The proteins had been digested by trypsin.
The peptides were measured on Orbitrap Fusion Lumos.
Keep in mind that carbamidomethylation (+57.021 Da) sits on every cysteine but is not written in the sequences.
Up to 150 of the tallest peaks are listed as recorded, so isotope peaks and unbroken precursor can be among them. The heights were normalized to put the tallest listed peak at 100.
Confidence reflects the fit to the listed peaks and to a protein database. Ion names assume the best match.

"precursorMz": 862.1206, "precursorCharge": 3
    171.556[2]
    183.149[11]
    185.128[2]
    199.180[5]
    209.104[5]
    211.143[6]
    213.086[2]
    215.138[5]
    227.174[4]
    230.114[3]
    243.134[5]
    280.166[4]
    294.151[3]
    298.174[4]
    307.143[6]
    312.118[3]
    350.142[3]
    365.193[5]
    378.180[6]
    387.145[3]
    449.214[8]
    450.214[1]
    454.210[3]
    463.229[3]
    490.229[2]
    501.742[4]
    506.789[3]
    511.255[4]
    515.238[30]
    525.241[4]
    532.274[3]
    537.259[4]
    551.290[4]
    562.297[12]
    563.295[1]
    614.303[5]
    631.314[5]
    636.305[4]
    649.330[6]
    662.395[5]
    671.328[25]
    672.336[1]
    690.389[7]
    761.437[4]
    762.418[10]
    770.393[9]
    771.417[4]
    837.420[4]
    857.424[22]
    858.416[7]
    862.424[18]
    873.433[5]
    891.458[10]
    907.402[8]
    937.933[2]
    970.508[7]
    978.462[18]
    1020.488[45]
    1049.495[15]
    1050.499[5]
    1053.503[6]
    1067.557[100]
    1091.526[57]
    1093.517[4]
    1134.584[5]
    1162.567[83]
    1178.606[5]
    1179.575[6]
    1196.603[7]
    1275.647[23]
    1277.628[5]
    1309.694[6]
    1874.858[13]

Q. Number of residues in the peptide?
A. The peptide is 24 residues long.

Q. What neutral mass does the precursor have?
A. Subtract 1.00728 from the m/z and multiply the result by 3: 2583.340 Da.

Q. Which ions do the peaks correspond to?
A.
| m/z | ion |
|---|---|
| 307.143 | y2 |
| 378.180 | y3 |
| 515.238 | y4 |
| 614.303 | y5 |
| 671.328 | y6 |
| 770.393 | y7 |
| 857.424 | y8 |
| 970.508 | y9 |
| 1067.557 | y10 |
| 1196.603 | y11 |
| 1309.694 | y12 |
| 211.143 | b2 |
| 463.229 | b4 |
| 562.297 | b5 |
| 649.330 | b6 |
| 762.418 | b7 |
| 891.458 | b8 |
| 1020.488 | b9 |
| 1091.526 | b10 |
| 1162.567 | b11 |
| 1275.647 | b12 |
| 1178.606 | y11-18 |
| 1179.575 | y11-17 |
| 631.314 | b6-18 |
| 873.433 | b8-18 |
| 501.742 | b9-18^2 |
| 537.259 | b10-18^2 |
| 183.149 | a2 |
| 298.174 | a3 |
| 185.128 | AL internal |
| 199.180 | LL-28 internal |
| 209.104 | HA internal |
| 213.086 | PD internal |
| 215.138 | LE-28 internal |
| 227.174 | LL internal |
| 243.134 | LE internal |
| 350.142 | PDH internal |
| 365.193 | GVHA internal |
| 449.214 | PDHV internal |
| 450.214 | PDHV internal M+1 |
| 563.295 | b5 M+1 |
| 672.336 | y6 M+1 |

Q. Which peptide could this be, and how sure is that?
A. {"LPDHVSLEEAALLEPLSVGVHACK": "near certain, 99%"}

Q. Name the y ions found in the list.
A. y2, y3, y4, y5, y6, y7, y8, y9, y10, y11 and y12.

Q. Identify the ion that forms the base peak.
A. You are looking at y10 at m/z 1067.557, which corresponds to the last 10 residues (PLSVGVHACK), charge 1+.

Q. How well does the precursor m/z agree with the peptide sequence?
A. theoretical_mz=862.1195; error=+1.3 ppm.

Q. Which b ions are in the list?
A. b2, b4, b5, b6, b7, b8, b9, b10, b11 and b12.